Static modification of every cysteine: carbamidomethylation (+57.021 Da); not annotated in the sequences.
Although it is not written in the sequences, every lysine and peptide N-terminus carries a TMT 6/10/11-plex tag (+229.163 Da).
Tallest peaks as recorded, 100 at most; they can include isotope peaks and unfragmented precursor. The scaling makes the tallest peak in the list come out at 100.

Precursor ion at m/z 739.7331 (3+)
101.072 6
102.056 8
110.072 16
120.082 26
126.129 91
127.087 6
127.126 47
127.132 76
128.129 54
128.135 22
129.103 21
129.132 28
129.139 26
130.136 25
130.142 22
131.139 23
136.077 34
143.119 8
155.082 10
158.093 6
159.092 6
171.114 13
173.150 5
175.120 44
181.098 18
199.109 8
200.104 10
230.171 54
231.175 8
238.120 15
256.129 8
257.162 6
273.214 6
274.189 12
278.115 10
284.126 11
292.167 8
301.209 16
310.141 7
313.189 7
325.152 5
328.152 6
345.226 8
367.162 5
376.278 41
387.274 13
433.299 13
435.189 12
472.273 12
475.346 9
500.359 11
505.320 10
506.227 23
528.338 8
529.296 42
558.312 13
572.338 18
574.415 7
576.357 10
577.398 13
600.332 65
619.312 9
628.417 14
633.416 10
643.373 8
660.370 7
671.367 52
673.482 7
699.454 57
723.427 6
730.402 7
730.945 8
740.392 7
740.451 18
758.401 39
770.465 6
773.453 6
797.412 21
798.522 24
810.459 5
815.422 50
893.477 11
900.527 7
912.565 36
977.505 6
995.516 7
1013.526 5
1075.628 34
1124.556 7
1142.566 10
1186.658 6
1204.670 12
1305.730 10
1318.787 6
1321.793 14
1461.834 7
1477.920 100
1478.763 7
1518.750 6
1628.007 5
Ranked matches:
1) GGQGAASGPTEYNVAQILVR [0.99]
Molecular formula: C93[13C]4H158N27[15N]O31
Monoisotopic mass: 2216.1752 Da
Share of listed intensity explained: 71%
Bonds covered: 17 of 19
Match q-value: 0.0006
Protein match: Chaperone SurA (surA, Q0KEA9)
Position in protein: 219-238
Measured neutral mass: 2216.177 Da
Stretches of unproven order: G1-Q3
Peak assignments: 126.13 = reporter ion | 127.13 = reporter ion | 600.33 = b5 | 699.45 = y6 | 128.13 = reporter ion | 230.17 = cleaved tag | 671.37 = b6 | 815.42 = b8 | 127.13 = reporter ion | 175.12 = y1 | 529.30 = b4 | 758.40 = b7 | 912.57 = y8 | 1075.63 = y9 | 136.08 = immonium Y | 129.13 = reporter ion | 129.14 = reporter ion | 130.14 = reporter ion | 798.52 = y7 | 131.14 = reporter ion | 506.23 = internal EYNV | 128.14 = reporter ion | 130.14 = reporter ion | 797.41 = b8-H2O | 572.34 = a5 | 181.10 = internal PT-H2O | 238.12 = internal GPT-H2O | 628.42 = y5 | 171.11 = internal VA | 387.27 = y3 | 1204.67 = y10 | 274.19 = y2 | 472.27 = b3 | 500.36 = y4 | 200.10 = internal AQ | 1142.57 = b11 | 1305.73 = y11 | 155.08 = internal GP | 278.12 = internal YN | 231.18 = cleaved tag M+1 | 199.11 = internal PT | 643.37 = a6 | 256.13 = internal GPT | 102.06 = immonium E | 143.12 = internal VA-CO | 310.14 = internal PTE-H2O | 1124.56 = b11-H2O | 313.19 = internal AQI | 995.52 = b10-H2O | 730.40 = y13^2 | 101.07 = immonium Q | 127.09 = internal GP-CO | 328.15 = internal PTE | 158.09 = y1-NH3 | 1186.66 = y10-H2O | 1518.75 = b14 | 257.16 = y2-NH3 | 1013.53 = b10

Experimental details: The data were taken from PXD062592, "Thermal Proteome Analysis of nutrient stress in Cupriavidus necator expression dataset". The sample comes from Cupriavidus necator H16. The sample: strain: H16; material: cells. Digestion protease: trypsin. Acquisition was done on Q Exactive. Where isotope peaks gave a fragment's charge, it was converted to its singly charged m/z.